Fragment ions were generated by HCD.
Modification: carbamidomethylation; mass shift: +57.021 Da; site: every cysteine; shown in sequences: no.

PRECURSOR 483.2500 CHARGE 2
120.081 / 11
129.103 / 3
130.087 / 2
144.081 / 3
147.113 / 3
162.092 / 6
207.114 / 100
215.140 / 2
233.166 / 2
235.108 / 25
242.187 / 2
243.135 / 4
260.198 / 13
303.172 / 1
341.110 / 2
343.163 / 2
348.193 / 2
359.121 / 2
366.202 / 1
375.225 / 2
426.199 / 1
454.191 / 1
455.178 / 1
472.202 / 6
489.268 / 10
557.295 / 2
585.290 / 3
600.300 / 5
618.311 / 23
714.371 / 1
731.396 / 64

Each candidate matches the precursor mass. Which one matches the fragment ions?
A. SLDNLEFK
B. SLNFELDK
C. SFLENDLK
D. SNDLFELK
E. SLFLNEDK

Option C, SFLENDLK.

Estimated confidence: high
Annotation: 207.11: a2, 731.40: y6, 235.11: b2, 618.31: y5, 260.20: y2, 120.08: imm F, 489.27: y4, 472.20: int(LEND), 600.30: y5-H2O, 243.14: int(LE), 147.11: y1, 129.10: y1-H2O, 359.12: int(END), 348.19: b3, 341.11: int(END-H2O), 215.14: int(LE-CO), 343.16: int(NDL), 130.09: y1-NH3, 375.23: y3, 242.19: y2-H2O, 714.37: y6-NH3, 366.20: y6++